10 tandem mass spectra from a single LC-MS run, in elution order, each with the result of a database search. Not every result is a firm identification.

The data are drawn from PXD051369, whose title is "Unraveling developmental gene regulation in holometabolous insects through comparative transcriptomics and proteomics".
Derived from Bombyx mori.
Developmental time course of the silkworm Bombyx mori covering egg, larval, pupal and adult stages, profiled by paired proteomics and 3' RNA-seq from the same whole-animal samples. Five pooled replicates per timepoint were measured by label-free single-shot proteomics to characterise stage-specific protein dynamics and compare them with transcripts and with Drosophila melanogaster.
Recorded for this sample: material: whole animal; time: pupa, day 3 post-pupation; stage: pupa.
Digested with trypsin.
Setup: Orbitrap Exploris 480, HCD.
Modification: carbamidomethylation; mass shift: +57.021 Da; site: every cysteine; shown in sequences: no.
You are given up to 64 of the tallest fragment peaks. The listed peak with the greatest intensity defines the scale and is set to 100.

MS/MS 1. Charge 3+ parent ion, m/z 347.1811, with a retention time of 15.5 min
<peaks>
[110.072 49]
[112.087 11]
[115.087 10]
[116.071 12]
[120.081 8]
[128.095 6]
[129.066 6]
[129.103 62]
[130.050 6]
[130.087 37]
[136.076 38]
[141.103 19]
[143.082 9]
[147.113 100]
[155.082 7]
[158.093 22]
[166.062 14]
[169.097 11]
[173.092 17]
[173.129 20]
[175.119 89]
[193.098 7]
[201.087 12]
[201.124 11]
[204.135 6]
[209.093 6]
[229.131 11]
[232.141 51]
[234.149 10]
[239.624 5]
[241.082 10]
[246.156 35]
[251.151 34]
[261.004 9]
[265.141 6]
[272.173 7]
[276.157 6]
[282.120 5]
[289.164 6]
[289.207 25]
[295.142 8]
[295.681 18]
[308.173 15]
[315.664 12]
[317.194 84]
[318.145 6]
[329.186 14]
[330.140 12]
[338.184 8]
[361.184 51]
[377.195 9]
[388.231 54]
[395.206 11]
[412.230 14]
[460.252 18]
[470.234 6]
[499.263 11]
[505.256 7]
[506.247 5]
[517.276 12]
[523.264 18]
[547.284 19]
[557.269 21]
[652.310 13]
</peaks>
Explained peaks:
y1 +R 175.119
y2 +A 246.156
y3 +A 317.194
y4 +A 388.231
y5 +E 517.276
b2 +IH 251.151
b3 +G 308.173
b4 +S 395.206
b5 +Q 523.264
b6 +E 652.310
y1-17 158.093
y2-17 229.131
y5-18 499.263
b4-18 377.195
b5-18 505.256
b6-17^2 318.145
int. HGS 282.120
imm(H) 110.072
imm(R-17) 112.087
Proposed sequence: IHGSQEAAAR
Assignment confidence: secure
Also possible: none in contention
Intensity explained: 39% | Cleavages seen: 8 of 9

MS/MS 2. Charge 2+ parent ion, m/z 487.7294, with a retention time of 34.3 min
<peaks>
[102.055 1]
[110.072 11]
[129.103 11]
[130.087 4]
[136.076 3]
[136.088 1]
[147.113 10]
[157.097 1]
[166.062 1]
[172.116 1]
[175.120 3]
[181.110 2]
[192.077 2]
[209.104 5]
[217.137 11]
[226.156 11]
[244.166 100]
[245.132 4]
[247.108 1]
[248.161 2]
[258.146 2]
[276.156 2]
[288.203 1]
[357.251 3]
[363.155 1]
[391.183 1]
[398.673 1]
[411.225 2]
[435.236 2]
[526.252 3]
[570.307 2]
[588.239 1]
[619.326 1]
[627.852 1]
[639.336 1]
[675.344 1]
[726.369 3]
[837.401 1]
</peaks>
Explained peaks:
y1 +K 147.113
y2 +T 248.161
y3 +Y 411.225
y4 +D 526.252
y5 +I 639.336
y6 +S 726.369
y1-18 129.103
y1-17 130.087
imm(Y) 136.076
Proposed sequence: M[Oxidation]TSIDYTK
Assignment confidence: probable
Also possible: none in contention
Intensity explained: 18% | Cleavages seen: 6 of 7

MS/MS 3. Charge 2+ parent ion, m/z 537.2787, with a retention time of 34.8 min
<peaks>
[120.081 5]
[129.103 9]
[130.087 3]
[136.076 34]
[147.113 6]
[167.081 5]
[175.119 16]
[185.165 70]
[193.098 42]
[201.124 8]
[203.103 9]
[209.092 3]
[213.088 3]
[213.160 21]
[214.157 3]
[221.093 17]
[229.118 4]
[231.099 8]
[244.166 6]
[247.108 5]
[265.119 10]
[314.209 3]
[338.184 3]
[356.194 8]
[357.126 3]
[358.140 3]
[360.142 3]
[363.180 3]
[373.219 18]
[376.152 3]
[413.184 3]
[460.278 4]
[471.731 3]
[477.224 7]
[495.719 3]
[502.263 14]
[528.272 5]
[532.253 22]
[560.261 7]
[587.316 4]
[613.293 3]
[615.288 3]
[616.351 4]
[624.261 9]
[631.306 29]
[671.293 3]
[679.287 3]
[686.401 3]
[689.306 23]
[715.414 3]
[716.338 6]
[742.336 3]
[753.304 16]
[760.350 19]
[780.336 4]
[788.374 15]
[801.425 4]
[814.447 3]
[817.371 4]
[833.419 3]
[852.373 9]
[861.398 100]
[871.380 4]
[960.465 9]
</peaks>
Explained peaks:
y1 +R 175.119
y3 +PT 373.219
y4 +E 502.263
y5 +E 631.306
y6 +E 760.350
y7 +T 861.398
y8 +V 960.465
b2 +LV 213.160
b3 +T 314.209
y3-17 356.194
y5-18 613.293
y6-18 742.336
y8-18^2 471.731
a2 185.165
prec-18^2 528.272
int. VT 201.124
int. TE-28 203.103
int. TE-18 213.088
int. TE 231.099
int. TEE 360.142
Proposed sequence: LVTEEEPTR
Assignment confidence: secure
Also possible: none in contention
Intensity explained: 51% | Cleavages seen: 7 of 8

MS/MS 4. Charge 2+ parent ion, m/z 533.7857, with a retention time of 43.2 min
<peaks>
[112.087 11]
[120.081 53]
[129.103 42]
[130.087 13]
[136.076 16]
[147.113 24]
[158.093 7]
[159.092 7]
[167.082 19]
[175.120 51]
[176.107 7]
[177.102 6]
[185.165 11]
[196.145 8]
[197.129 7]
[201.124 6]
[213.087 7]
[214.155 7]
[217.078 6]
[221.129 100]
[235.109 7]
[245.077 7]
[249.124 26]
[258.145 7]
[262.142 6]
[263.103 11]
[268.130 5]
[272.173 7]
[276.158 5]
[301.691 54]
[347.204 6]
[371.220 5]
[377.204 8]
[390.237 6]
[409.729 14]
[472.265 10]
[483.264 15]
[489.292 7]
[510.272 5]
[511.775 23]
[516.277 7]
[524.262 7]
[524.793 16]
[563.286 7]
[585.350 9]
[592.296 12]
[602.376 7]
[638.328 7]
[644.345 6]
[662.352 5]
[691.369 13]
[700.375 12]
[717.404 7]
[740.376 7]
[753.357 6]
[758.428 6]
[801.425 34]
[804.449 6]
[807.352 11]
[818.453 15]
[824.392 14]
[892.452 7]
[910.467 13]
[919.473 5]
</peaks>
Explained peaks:
y1 +R 175.120
y4 +TGR 489.292
y5 +L 602.376
y5^2 301.691
y6 +D 717.404
y7 +T 818.453
y7^2 409.729
y8^2 +F 483.264
b2 +TF 249.124
b8 892.452
y1-17 158.093
y3-17 371.220
y4-17 472.265
y5-17 585.350
y6-17 700.375
y7-17 801.425
a2 221.129
imm(R-17) 112.087
imm(F) 120.081
Proposed sequence: TFTDLTGRR
Assignment confidence: secure
Also possible: none in contention
Intensity explained: 50% | Cleavages seen: 6 of 8

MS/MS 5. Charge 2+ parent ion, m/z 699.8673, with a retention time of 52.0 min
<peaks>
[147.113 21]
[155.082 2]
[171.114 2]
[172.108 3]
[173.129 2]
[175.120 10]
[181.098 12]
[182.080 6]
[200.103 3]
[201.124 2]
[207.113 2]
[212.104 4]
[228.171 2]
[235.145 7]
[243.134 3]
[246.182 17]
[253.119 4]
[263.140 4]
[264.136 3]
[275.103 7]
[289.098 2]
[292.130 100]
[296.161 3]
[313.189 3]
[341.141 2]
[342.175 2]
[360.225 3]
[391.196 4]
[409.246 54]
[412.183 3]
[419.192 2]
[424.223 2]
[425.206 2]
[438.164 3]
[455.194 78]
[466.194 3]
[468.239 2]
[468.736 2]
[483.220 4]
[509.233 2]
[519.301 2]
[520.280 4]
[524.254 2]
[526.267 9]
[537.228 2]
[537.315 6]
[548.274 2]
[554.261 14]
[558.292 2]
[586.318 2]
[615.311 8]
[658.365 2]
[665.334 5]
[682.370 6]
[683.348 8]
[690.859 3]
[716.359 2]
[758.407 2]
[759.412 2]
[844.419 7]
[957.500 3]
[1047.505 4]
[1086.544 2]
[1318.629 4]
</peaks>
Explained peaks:
y1 +K 147.113
y5 615.311
y6 +T 716.359
y8 +GA 844.419
y9 +L 957.500
y10 +E 1086.544
b2 +QA 200.103
b3 +L 313.189
b3-17 296.161
b4-18 424.223
b4-17 425.206
a2 172.108
prec-18^2 690.859
Proposed sequence: QALELGATPNQEK
Assignment confidence: probable
Also possible: none in contention
Intensity explained: 12% | Cleavages seen: 7 of 12

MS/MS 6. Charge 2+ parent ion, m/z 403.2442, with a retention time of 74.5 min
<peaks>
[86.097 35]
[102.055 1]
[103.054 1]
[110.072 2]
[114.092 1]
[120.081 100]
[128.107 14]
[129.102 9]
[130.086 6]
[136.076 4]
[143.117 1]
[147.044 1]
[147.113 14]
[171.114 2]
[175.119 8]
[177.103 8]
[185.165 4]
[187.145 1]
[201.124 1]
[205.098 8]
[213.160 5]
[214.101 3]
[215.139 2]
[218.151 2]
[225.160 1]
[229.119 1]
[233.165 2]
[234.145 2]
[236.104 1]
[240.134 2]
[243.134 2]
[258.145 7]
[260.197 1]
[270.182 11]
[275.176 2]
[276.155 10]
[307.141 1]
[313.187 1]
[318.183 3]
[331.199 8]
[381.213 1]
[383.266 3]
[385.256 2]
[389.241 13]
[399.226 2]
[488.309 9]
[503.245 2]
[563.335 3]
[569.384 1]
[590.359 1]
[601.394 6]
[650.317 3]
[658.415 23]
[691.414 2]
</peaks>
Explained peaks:
y1 +K 147.113
y2 +E 276.155
y3 +I 389.241
y4 +V 488.309
y5 +L 601.394
y6 +G 658.415
b2 +FG 205.098
b3 +L 318.183
y1-18 129.102
y1-17 130.086
y2-18 258.145
a2 177.103
int. GL-28 143.117
int. GL 171.114
int. LV-28 185.165
int. LV 213.160
int. IE-28 215.139
int. IE 243.134
int. GLV 270.182
int. GLVI 383.266
imm(L/I) 86.097
imm(E) 102.055
imm(F) 120.081
Proposed sequence: FGLVIEK
Assignment confidence: favoured
Also possible: FGLVLEK (outside chance)

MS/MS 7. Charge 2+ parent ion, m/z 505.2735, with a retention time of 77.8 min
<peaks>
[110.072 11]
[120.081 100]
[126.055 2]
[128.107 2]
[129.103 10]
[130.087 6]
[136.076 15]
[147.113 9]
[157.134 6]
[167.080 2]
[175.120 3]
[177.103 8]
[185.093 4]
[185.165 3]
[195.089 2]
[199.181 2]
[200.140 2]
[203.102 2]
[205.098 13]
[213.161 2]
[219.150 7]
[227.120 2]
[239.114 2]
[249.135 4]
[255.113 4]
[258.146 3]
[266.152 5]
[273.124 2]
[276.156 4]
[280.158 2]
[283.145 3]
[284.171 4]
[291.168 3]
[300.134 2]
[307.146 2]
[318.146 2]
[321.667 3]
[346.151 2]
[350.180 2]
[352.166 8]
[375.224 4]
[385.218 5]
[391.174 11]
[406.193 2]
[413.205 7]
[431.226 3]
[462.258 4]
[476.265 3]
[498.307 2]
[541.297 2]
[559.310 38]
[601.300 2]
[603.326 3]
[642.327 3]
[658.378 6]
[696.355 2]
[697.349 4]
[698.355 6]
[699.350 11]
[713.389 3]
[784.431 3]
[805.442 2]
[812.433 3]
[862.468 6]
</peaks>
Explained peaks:
y1 +K 147.113
y2 +E 276.156
y3 +V 375.224
y4 +S 462.258
y5 +P 559.310
y5^2 280.158
y6 +V 658.378
y7 +F 805.442
y8 +G 862.468
b2 +FG 205.098
b3 +F 352.166
y1-18 129.103
y1-17 130.087
y2-18 258.146
y5-18 541.297
a2 177.103
int. PS-18 167.080
int. PS 185.093
int. PSVE 413.205
imm(F) 120.081
Proposed sequence: FGFVPSVEK
Assignment confidence: secure
Also possible: none in contention
Intensity explained: 59% | Cleavages seen: 8 of 8

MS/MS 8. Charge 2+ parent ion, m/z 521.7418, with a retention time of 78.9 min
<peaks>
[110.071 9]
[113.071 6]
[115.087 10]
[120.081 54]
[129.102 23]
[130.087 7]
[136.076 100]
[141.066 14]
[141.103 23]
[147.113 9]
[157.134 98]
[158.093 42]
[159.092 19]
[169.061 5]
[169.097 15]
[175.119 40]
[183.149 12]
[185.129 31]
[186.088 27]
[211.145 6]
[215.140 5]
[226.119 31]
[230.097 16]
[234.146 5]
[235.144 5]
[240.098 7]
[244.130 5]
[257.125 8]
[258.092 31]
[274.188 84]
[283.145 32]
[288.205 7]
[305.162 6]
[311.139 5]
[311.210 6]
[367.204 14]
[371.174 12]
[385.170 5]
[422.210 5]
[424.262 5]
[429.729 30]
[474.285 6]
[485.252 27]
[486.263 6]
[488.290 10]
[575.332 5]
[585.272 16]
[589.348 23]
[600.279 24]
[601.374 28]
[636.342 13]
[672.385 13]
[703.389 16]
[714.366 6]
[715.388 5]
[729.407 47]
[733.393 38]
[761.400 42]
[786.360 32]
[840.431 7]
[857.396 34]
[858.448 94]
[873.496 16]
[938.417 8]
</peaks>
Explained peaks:
y1 +R 175.119
y3 +YF 485.252
y4 +D 600.279
y5 +W 786.360
y6 +A 857.396
b2 +NA 186.088
b3 +A 257.125
y2-17 305.162
y5-17^2 385.170
b2-17 169.061
b3-17 240.098
a2 158.093
imm(F) 120.081
imm(Y) 136.076
imm(W) 159.092
Proposed sequence: NAAWDYFR
Assignment confidence: secure
Also possible: none in contention
Intensity explained: 31% | Cleavages seen: 5 of 7

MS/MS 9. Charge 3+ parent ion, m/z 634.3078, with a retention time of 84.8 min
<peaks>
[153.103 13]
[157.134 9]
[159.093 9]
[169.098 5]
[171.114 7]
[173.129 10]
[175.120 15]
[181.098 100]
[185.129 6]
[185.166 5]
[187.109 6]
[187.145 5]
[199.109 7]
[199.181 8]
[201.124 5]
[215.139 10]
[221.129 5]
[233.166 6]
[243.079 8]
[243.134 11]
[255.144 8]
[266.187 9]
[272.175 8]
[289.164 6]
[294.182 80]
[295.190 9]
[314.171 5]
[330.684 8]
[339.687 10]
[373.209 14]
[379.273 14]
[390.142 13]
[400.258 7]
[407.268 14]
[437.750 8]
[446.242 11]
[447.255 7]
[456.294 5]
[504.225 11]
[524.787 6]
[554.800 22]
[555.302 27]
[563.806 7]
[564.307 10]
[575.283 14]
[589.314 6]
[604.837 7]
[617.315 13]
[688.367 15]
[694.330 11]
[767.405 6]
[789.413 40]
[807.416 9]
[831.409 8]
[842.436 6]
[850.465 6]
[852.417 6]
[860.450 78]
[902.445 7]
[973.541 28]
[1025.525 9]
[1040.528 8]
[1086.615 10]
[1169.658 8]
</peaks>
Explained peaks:
y2 +FK 294.182
y7 852.417
b4 504.225
b5 +I 617.315
b7 +VD 831.409
b8 +A 902.445
b7-64 767.405
a5 589.314
Proposed sequence: RAEM[Oxidation]IVDAFNQMQGFK
Assignment confidence: probable
Also possible: none in contention
Intensity explained: 16% | Cleavages seen: 6 of 15

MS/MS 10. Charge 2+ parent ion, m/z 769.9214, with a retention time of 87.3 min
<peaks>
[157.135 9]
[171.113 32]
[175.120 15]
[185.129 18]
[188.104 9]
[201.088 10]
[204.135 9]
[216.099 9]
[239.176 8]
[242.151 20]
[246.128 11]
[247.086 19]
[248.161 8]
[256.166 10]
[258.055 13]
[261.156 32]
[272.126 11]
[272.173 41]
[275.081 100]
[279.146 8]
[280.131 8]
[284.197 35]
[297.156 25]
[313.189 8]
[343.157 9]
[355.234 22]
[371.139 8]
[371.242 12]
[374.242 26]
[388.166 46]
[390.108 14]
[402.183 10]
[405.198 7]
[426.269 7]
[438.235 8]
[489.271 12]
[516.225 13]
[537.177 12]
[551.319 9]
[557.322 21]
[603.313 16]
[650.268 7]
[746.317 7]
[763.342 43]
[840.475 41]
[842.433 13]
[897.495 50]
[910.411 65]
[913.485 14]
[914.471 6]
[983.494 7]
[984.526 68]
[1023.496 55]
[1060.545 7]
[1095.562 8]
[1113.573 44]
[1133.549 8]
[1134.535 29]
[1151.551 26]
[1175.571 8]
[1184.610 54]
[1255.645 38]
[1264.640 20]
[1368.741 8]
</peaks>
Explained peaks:
y1 +R 175.120
y2 +P 272.173
y3 +V 371.242
y4 +W 557.322
y7 +PSV 840.475
y8 +G 897.495
y9 +S 984.526
y10 +E 1113.573
y11 +A 1184.610
y12 +A 1255.645
y13 +I 1368.741
b2 +AV 171.113
b3 +I 284.197
b4 +A 355.234
b5 +A 426.269
y10-18 1095.562
int. IAA 256.166
int. AAE 272.126
Proposed sequence: AVIAAESGPSVWVPR
Assignment confidence: secure
Also possible: none in contention
Intensity explained: 38% | Cleavages seen: 11 of 14
Apparently also in the isolation window: NCLQLFCNDLGGK (2+), giving y2 204.135, y3 261.156, b2 275.081, y4 374.242, b3 388.166, y5 489.271, b4 516.225, y6 603.313, y7 763.342, y8 910.411, y9 1023.496, y10 1151.551, y11 1264.640